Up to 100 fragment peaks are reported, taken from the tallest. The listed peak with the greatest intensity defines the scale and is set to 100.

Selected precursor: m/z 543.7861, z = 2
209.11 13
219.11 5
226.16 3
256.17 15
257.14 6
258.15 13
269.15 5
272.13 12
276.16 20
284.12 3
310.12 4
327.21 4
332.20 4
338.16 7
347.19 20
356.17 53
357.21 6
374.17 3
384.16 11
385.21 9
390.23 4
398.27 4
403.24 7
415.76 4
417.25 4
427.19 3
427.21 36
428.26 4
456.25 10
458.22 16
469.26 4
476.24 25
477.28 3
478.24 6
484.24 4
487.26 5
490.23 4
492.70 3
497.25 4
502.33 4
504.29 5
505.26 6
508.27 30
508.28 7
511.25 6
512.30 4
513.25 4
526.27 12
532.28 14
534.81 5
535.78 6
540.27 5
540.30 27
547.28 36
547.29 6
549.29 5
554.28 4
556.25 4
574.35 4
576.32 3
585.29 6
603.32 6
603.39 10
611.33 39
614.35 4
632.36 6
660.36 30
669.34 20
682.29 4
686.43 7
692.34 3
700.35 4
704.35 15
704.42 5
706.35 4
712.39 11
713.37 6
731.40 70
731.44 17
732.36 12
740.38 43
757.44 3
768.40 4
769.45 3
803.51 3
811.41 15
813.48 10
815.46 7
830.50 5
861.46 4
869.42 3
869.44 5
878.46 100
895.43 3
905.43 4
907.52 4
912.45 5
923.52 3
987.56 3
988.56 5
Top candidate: AHFALAEAEK, probability 99%
Explained intensity: 60%
Bond coverage: 8 of 9
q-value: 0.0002
Source protein: NAD-dependent protein deacylase (EDS130_LOCUS36248, A0A815LHU9)
Residues: 86-95
Measured neutral mass: 1085.558 Da
Matched peaks:
209.11 → b2
219.11 → internal FA
256.17 → internal ALA
258.15 → y2-H2O
276.16 → y2
332.20 → internal FAL
338.16 → b3-H2O
347.19 → y3
356.17 → b3
385.21 → internal ALAE
403.24 → internal FALA
427.21 → b4
458.22 → y4-H2O
469.26 → internal HFAL
476.24 → y4
508.27 → y9^2
512.30 → a5
540.30 → b5
547.28 → y5
611.33 → b6
660.36 → y6
712.39 → a7
731.40 → y7
740.38 → b7
811.41 → b8
878.46 → y8

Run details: The sample was prepared from Adineta vaga. Bdelloid rotifer Adineta vaga was exposed to X-ray radiation and its soluble proteome was compared with non-irradiated animals at several times after irradiation. The aim was to find proteins induced by ionizing radiation, such as a horizontally acquired DNA ligase. Recorded for this sample: material: whole animal soluble protein extract. Cleavage enzyme: trypsin. Mass spectrometer used: timsTOF Pro.